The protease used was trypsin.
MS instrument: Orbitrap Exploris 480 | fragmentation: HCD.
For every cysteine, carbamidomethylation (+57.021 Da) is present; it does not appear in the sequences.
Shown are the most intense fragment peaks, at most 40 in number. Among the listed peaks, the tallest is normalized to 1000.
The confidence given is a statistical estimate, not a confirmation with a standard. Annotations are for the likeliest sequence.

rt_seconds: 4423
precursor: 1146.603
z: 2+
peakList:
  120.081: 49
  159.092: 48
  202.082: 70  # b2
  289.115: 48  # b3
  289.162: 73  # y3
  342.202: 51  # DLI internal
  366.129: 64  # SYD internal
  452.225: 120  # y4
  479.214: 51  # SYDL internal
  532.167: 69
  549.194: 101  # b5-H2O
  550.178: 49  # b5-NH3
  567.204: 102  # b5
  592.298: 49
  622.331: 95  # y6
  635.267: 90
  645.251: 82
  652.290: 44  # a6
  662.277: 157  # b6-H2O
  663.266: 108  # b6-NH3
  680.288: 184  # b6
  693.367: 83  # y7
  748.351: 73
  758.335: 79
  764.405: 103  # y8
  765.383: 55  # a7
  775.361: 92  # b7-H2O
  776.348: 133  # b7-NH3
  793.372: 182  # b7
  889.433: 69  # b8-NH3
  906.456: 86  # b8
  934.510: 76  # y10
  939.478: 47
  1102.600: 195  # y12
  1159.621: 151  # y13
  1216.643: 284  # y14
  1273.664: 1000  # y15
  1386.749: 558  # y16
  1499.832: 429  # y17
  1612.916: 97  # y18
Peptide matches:
- SNSYDLIIIGGGPAGLAAGIYGGR (99%)
Chemical formula: C102H162N28O32
Monoisotopic mass: 2291.1910 Da
Intensity explained: 89%
Order not fixed by the main ion series: S1-N2, Y4-D5, P13-A14, G15-L16, G19-I20, G22-R24